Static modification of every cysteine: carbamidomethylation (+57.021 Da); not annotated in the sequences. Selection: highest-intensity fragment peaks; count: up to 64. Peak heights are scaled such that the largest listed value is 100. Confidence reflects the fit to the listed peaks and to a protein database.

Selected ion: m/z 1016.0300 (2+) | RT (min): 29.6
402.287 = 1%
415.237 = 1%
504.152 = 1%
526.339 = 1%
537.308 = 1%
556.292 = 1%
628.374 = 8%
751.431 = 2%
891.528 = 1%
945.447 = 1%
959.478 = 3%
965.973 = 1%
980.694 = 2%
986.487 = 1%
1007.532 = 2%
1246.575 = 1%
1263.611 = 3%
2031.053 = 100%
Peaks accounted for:
- y3 +VKR, 402.287
- y5 +PE, 628.374
- y8 +END, 986.487
- y10 +YN, 1263.611
- y17²⁺, 959.478
- y10-NH3, 1246.575
- b8-NH3, 751.431
- precursor-NH3²⁺, 1007.532
- precursor, 2031.053
Rank 1: ITNGGILVYNENDPEVKR
ID confidence: very likely
Calculated mass: 2030.0433 Da
Mass error: +1.1 ppm
Intensity explained: 91%
Bond coverage: 5 of 17
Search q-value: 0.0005
Order not shown by the fragments: T2-V8, Y9-N10, E11-D13, P14-E15, V16-R18

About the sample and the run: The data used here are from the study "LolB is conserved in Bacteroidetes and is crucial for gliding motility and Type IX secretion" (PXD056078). Taxonomy: Flavobacterium johnsoniae. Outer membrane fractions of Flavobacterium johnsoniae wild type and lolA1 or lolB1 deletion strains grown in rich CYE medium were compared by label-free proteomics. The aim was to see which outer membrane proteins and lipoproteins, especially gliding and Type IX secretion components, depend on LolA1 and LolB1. For digestion, trypsin was used. Measurements were performed with timsTOF Pro as the instrument.